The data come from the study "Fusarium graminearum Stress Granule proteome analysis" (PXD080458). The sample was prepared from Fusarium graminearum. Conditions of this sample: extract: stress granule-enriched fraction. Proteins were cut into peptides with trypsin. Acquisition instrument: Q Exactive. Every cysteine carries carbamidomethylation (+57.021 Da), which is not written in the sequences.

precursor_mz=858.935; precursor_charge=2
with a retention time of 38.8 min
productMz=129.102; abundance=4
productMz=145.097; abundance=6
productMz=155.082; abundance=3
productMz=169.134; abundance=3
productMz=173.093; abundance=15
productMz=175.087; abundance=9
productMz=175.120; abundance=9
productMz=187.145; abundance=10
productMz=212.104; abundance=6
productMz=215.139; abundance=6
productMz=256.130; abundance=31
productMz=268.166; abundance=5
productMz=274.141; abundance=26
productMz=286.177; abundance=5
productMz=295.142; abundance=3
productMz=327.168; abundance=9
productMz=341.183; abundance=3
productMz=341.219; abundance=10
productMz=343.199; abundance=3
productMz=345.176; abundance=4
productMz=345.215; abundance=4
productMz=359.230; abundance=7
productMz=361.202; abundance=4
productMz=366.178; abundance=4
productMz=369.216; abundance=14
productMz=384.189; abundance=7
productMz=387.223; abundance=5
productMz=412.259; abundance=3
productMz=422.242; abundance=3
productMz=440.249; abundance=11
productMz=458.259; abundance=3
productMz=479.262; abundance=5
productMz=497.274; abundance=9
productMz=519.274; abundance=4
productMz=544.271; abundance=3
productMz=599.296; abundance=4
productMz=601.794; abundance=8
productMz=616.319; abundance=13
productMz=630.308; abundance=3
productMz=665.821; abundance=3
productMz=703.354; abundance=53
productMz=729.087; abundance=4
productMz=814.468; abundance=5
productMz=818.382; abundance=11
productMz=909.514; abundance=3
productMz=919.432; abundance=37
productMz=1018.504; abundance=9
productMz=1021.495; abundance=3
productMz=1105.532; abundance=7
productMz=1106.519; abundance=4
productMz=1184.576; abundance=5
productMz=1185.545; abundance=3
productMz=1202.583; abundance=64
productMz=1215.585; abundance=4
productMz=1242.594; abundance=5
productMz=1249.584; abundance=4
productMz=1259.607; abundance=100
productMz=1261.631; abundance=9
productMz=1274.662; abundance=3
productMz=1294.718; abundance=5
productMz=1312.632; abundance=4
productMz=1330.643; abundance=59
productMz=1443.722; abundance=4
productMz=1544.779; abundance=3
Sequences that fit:
  TATIAGPSVTDSPGTWR (99%)
Modifications: none; Elemental formula: C74H117N21O26; Calculated monoisotopic mass: 1715.8479 Da; Share of listed intensity explained: 83%; Bond coverage: 14 of 16; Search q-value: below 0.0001; Observed mass: 1715.855 Da
Peak annotations: y12 at 1259.607 | y11 at 1202.583 | y13 at 1330.643 | y6 at 703.354 | y8 at 919.432 | b3-18 at 256.130 | b3 at 274.141 | b2 at 173.093 | b4-18 at 369.216 | y5 at 616.319 | y7 at 818.382 | b5-18 at 440.249 | internal TI-28 at 187.145 | y9 at 1018.504 | b6-18 at 497.274 | y1 at 175.120 | y11^2 at 601.794 | y10 at 1105.532 | a4 at 359.230 | internal TI at 215.139 | a2 at 145.097 | internal ATI-18 at 268.166 | b4 at 387.223 | internal ATI at 286.177 | y11-18 at 1184.576 | y12-17 at 1242.594 | y2 at 361.202 | y14 at 1443.722 | y5-17 at 599.296 | y13-18 at 1312.632 | y4 at 519.274 | y10-18^2 at 544.271 | y12^2 at 630.308 | y15 at 1544.779 | internal GPSV at 341.183 | b5 at 458.259 | y11-17 at 1185.545 | b2-18 at 155.082 | y13^2 at 665.821 | internal TIAG at 343.199